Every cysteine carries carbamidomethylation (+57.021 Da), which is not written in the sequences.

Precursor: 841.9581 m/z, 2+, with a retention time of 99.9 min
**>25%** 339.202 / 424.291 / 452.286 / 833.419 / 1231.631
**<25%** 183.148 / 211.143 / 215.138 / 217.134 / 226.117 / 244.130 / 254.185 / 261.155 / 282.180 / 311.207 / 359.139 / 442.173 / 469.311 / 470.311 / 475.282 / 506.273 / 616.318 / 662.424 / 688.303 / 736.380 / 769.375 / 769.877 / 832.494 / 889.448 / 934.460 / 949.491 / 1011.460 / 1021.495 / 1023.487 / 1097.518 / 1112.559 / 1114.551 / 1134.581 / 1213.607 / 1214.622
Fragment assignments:
183.15 → a2
211.14 → b2
226.12 → internal PAG
254.19 → a3
282.18 → b3
311.21 → a4
339.20 → b4
424.29 → a5
452.29 → b5
616.32 → y10²⁺
1023.49 → b10-NH3
1231.63 → y10
Sequences that fit: {"IPAGLQSMNQALQRR": "25%"}

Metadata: Taxonomy: Homo sapiens. Experimental condition: material: retinal pigment epithelium, organelle-enriched fraction; clinical group: no AMD (Minnesota Grading System stage 1). The digestion used trypsin. Source instrument: Orbitrap Fusion Lumos.